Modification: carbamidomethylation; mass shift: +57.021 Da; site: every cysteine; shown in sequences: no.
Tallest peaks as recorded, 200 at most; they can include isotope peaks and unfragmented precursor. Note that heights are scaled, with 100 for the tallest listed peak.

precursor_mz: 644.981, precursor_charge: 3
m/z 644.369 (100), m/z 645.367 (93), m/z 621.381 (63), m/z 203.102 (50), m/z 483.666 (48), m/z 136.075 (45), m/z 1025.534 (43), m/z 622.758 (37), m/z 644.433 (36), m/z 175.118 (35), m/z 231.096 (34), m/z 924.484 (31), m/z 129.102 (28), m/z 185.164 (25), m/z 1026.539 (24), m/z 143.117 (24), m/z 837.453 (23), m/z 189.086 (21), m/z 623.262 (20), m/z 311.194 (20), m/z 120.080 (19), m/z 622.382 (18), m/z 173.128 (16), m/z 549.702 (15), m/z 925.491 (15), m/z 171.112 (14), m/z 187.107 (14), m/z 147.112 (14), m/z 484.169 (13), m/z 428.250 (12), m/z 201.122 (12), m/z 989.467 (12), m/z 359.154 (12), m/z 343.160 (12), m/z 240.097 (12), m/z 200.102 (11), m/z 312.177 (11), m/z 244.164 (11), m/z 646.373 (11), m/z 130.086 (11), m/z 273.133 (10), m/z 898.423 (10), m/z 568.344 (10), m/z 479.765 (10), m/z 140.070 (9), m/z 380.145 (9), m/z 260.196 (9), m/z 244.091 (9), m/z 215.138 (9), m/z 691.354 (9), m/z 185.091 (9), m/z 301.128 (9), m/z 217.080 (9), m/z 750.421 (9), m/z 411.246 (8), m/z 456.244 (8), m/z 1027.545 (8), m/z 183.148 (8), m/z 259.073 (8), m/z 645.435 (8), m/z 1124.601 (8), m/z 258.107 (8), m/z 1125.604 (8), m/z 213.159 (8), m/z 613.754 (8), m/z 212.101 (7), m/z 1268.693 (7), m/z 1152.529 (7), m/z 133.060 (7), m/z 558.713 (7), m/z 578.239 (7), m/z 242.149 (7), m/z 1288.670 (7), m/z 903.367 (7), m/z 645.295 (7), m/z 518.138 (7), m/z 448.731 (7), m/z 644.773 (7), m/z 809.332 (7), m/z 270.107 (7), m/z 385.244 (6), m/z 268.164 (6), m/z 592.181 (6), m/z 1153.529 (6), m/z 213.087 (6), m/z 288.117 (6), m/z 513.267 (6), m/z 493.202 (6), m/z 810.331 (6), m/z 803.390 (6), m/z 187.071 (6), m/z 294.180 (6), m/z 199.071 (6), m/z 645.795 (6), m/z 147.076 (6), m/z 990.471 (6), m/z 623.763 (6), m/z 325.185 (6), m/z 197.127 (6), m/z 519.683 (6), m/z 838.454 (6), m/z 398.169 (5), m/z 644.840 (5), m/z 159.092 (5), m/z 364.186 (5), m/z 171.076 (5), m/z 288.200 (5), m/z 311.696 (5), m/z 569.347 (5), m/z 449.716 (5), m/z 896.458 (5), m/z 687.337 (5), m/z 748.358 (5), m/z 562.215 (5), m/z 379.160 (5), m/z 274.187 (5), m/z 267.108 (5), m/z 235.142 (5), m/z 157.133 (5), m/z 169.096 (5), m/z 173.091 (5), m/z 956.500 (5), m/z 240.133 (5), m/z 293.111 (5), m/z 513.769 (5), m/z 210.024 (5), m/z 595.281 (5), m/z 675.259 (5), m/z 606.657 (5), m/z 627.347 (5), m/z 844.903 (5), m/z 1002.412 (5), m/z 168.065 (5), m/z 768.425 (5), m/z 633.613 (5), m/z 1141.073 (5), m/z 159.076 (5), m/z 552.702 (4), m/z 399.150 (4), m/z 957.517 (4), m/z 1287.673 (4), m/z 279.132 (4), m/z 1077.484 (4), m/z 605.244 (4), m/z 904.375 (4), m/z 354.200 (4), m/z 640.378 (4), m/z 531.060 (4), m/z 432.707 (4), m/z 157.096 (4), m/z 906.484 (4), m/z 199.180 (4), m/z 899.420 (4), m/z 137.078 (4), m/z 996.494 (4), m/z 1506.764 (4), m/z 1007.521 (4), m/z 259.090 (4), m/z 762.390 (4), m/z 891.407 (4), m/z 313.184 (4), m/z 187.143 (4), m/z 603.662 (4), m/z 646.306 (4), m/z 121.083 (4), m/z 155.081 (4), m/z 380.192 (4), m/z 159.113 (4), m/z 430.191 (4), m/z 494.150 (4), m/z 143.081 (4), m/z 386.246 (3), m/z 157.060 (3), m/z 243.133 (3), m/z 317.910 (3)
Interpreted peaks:
175.12 → y1+ +R
312.18 → y2+ +H
411.25 → y3+ +V
621.38 → y5+ +PI
311.19 → y5++
750.42 → y6+ +E
837.45 → y7+ +S
924.48 → y8+ +S
1025.53 → y9+ +T
513.27 → y9++
1124.60 → y10+ +V
1287.67 → y11+ +Y
231.10 → b2+ +TE
359.15 → b3+ +Q
430.19 → b4+ +A
809.33 → b7+ +SEY
906.48 → y8-H2O+
1007.52 → y9-H2O+
213.09 → b2-H2O+
203.10 → a2+
270.11 → int ASE-H2O
288.12 → int ASE
364.19 → int YVT
380.15 → int SEY
136.08 → imm Y
137.08 → imm Y iso1
311.70 → y5++ iso1
313.18 → y2+ iso1
513.77 → y9++ iso1
622.38 → y5+ iso1
810.33 → b7+ iso1
838.45 → y7+ iso1
925.49 → y8+ iso1
1026.54 → y9+ iso1
1027.55 → y9+ iso2
1125.60 → y10+ iso1
1288.67 → y11+ iso1
Leading candidate: TEQASEYVTSSEPIVHR
Match probability: 0.99
Calculated mass: 1931.9225 Da
Share of listed intensity explained: 31%
Bond coverage: 13 of 16
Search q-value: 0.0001
Protein match: Cardiomyopathy-associated protein 5 (Cmya5, Q70KF4)
Observed mass: 1931.921 Da

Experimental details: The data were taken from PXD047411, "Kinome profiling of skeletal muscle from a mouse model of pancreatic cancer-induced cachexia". The analysed material came from Mus musculus. Digested with trypsin. For these measurements the instrument was Q Exactive HF and fragmentation was done by HCD.